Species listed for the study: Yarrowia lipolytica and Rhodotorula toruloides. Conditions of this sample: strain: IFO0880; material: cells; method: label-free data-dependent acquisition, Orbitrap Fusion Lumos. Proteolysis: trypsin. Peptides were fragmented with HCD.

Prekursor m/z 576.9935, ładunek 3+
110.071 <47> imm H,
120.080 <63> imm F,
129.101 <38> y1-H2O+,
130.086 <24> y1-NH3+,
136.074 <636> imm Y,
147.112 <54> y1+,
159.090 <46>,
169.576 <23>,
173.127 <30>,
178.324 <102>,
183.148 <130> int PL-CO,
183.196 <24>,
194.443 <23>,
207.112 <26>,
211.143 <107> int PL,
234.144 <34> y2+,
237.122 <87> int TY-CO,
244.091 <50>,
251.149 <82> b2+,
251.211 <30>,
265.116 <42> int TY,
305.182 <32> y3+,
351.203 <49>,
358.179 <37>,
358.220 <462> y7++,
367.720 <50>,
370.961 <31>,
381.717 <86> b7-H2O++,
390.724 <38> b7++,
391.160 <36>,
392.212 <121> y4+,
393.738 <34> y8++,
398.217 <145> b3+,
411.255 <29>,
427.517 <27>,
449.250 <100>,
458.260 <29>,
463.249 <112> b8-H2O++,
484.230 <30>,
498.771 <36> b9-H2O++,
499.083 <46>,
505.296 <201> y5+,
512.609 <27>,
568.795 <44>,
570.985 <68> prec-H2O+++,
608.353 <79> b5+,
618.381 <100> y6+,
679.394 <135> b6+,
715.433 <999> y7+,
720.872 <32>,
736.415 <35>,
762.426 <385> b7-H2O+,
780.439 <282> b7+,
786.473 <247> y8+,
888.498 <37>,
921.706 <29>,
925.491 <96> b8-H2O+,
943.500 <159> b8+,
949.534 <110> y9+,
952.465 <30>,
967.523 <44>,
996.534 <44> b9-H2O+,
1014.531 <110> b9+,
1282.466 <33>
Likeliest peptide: IHFPLATYAPIISASK - very high, 99%
Precursor error: -1.4 ppm; Intensity explained: 83%; Cleavages seen: 13 of 15; Precursor neutral mass: 1727.959 Da; Order taken from the database: I1-H2, P4-L5